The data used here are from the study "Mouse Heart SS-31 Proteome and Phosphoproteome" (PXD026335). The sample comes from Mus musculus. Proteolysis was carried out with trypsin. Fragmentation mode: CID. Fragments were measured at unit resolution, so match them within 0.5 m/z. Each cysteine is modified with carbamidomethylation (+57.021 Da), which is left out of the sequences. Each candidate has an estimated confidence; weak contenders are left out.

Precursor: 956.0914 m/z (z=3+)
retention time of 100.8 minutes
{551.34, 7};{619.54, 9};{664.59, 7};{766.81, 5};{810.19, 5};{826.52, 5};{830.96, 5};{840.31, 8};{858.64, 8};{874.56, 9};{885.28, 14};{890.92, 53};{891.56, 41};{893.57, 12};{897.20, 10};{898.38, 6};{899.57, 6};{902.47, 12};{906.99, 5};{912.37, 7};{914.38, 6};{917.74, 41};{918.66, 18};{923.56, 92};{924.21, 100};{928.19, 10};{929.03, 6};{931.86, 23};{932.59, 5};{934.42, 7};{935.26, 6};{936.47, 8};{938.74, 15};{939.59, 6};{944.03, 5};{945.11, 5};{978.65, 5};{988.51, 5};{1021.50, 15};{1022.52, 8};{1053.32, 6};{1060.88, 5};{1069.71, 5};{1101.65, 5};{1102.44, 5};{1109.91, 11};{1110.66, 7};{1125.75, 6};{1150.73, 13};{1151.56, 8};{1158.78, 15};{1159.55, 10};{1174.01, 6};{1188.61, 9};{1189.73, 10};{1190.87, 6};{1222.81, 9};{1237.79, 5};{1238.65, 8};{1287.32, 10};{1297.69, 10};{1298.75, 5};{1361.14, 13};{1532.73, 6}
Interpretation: KRIEGGSS(ph)NVFS(ph)M(ox)FEQTQIQEFK 40%; else KRIEGGS(ph)SNVFS(ph)M(ox)FEQTQIQEFK 40%; else KRIEGGS(ph)S(ph)NVFSM(ox)FEQTQIQEFK 20%
Positional isomers that this scan does not fully resolve.
Neutral mass: 2865.252 Da
Peak labels for the leading candidate:
* 551.34 = y4
* 664.59 = y5
* 893.57 = y7
* 1021.50 = y8
* 1150.73 = y9
* 1297.69 = y10
* 1158.78 = b19²⁺
* 1222.81 = b20²⁺
* 1287.32 = b21²⁺
* 830.96 = y13-H3PO4²⁺
* 619.54 = b11-H2O²⁺
* 810.19 = b14-H3PO4²⁺
* 874.56 = b15-H3PO4²⁺
* 938.74 = b16-H3PO4²⁺
* 1053.32 = b18-H3PO4²⁺
* 1109.91 = b19-H3PO4²⁺
* 1022.52 = y8 13C
* 1151.56 = y9 13C
* 1298.75 = y10 13C